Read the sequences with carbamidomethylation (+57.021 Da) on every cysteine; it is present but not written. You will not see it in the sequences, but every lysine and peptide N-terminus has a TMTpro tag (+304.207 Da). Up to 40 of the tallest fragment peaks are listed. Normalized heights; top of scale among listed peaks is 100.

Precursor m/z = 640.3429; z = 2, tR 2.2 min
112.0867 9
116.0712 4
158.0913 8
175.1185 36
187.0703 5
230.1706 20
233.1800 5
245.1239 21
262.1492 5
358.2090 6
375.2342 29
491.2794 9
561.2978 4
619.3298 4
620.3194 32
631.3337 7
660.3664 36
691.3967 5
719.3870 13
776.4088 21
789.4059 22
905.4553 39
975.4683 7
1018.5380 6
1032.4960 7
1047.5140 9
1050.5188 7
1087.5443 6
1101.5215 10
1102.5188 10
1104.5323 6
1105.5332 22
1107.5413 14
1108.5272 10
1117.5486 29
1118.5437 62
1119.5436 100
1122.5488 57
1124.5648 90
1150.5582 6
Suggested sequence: GEEVGELSR (prob. 99%)
Chemical formula: C47[13C]7H91N13[15N]2O20
Monoisotopic mass: 1278.6740 Da
Share of listed intensity explained: 39%
Bonds covered: 7 of 8
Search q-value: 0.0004
Measured neutral mass: 1278.671 Da
Stretches of unproven order: G1-E2
Fragment assignments:
175.12 y1
262.15 y2
375.23 y3
561.30 y5
660.37 y6
789.41 y7
491.28 b2
620.32 b3
719.39 b4
776.41 b5
905.46 b6
1018.54 b7
158.09 y1-NH3
245.12 y2-NH3
358.21 y3-NH3
691.40 a4
631.33 precursor-H2O^2+
112.09 Imm-R-NH3

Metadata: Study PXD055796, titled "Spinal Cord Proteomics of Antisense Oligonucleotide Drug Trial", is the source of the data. This one is from Homo sapiens. Sample conditions: run type: fraction series; material: spinal cord tissue; extract: high-pH reversed-phase peptide fraction; fraction: 23. Protease for the digest: trypsin. Instrument = Orbitrap Astral; fragmentation = HCD.